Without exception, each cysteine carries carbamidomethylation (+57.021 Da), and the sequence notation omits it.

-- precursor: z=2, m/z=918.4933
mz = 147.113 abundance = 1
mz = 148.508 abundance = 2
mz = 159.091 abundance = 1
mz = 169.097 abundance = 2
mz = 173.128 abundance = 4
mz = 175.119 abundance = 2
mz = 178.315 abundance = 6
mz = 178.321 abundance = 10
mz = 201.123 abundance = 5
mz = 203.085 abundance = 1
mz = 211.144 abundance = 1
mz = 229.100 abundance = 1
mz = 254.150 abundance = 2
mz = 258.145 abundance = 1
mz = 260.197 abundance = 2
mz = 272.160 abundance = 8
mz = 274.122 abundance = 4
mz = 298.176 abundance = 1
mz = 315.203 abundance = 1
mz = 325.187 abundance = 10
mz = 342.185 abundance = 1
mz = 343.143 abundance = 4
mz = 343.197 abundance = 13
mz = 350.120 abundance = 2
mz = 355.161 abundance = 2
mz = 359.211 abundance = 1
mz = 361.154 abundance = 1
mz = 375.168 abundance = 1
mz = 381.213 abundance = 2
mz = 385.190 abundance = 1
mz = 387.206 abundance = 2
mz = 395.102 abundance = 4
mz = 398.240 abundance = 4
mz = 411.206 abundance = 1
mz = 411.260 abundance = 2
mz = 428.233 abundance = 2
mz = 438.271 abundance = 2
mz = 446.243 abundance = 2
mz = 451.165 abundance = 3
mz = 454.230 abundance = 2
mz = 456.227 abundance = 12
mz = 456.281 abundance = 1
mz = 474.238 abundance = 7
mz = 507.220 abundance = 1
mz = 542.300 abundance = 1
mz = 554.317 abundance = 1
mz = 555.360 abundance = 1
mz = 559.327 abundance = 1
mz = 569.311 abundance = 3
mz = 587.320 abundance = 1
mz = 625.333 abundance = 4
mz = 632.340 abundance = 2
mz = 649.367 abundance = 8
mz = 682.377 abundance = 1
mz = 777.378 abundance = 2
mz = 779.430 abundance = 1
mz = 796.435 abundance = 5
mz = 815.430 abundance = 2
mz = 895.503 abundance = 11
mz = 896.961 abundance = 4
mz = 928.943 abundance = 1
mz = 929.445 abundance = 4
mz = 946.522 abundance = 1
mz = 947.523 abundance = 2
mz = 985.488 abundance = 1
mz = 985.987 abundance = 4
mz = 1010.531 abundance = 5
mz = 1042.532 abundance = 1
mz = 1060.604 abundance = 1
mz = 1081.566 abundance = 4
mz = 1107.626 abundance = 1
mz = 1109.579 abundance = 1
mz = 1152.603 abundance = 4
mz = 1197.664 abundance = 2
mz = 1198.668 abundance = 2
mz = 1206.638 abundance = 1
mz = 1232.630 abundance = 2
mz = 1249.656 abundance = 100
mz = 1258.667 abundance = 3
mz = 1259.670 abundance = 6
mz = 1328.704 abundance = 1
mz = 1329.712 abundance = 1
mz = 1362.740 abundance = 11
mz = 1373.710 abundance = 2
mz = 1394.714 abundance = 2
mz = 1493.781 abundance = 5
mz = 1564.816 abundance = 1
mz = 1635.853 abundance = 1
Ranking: {"SIAAMLPAADVFPYTIR": "99%"}
Modifications: none; Chemical formula: C85H134N20O23S; Calculated monoisotopic mass: 1834.9651 Da; Precursor neutral mass: 1834.972 Da
Interpreted peaks: 1249.656 -> y11 | 343.197 -> b4 | 456.227 -> b5-H2O | 895.503 -> y7 | 1362.740 -> y12 | 325.187 -> b4-H2O | 272.160 -> b3 | 649.367 -> y5 | 474.238 -> b5 | 1010.531 -> y8 | 796.435 -> y6 | 1493.781 -> y13 | 201.123 -> b2 | 1081.566 -> y9 | 173.128 -> a2 | 1152.603 -> y10 | 625.333 -> y11++ | 274.122 -> int. AAM | 569.311 -> b6-H2O | 446.243 -> a5 | 175.119 -> y1 | 254.150 -> b3-H2O | 355.161 -> int. PAAD | 387.206 -> int. IAAM | 1232.630 -> y11-NH3 | 454.230 -> int. PAADV | 632.340 -> y5-NH3 | 169.097 -> int. PA | 559.327 -> a6 | 203.085 -> int. AM | 1635.853 -> y15 | 342.185 -> int. MLP | 587.320 -> b6 | 1564.816 -> y14 | 211.144 -> int. LP | 315.203 -> a4

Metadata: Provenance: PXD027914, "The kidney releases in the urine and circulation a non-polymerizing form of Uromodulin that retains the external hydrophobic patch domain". Recorded for this sample: organism: Homo sapiens; method: Orbitrap Fusion Lumos, trypsin digest, EThcD. The enzyme used for digestion was trypsin. Fragmentation: HCD.